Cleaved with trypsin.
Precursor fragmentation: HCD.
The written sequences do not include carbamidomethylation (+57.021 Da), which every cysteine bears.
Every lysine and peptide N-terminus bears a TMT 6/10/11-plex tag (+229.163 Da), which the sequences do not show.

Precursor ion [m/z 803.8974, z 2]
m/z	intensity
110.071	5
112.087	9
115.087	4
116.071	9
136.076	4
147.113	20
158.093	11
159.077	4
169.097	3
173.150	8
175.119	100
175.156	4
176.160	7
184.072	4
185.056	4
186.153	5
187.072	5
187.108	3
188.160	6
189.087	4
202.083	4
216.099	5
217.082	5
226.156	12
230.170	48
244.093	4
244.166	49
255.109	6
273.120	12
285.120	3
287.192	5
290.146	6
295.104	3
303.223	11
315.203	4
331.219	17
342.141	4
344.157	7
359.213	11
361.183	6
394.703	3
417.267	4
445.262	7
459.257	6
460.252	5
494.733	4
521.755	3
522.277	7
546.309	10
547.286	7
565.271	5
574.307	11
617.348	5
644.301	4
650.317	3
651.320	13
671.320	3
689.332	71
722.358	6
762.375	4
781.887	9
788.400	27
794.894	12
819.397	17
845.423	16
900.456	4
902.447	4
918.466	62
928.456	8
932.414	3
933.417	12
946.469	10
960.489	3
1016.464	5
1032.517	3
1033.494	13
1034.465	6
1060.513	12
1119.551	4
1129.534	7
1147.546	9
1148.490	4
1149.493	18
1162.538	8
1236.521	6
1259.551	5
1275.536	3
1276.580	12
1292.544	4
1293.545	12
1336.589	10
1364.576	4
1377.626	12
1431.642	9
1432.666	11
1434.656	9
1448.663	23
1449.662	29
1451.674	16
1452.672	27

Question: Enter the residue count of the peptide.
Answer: 13 amino acid residues.

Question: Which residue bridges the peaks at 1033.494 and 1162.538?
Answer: The residue mass of glutamate (E) is 129.043, which matches the gap of 129.044.

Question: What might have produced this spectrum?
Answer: TNEDVGTNSVADR
Match confidence: high

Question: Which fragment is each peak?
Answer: imm R-NH3 112.087, y1-NH3 158.093, int GT 159.077, int SV-H2O 169.097, y1 175.119, int NS-H2O 184.072, int AD 187.072, int SV 187.108, int NS 202.083, int TN 216.099, cleaved tag 230.170, int NE 244.093, y2-NH3 273.120, y2 290.146, a1 303.223, b1 331.219, y3-NH3 344.157, y3 361.183, a2 417.267, b2 445.262, y4 460.252, a3 546.309, y5 547.286, b3 574.307, y6-NH3 644.301, b4-H2O 671.320, b4 689.332, y7 762.375, b5 788.400, prec-H2O^2+ 794.894, y8 819.397, b6 845.423, y9-H2O 900.456, y9 918.466, b7-H2O 928.456, b7 946.469, y10-NH3 1016.464, a8 1032.517, y10 1033.494, b8 1060.513, a9 1119.551, b9-H2O 1129.534, b9 1147.546, y11 1162.538, y12-NH3 1259.551, y12 1276.580, b12 1432.666

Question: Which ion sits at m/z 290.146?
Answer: The m/z 290.146 peak is y2, meaning the last 2 residues (DR), charge 1+.

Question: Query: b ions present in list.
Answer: b1, b2, b3, b4, b5, b6, b7, b8, b9 and b12.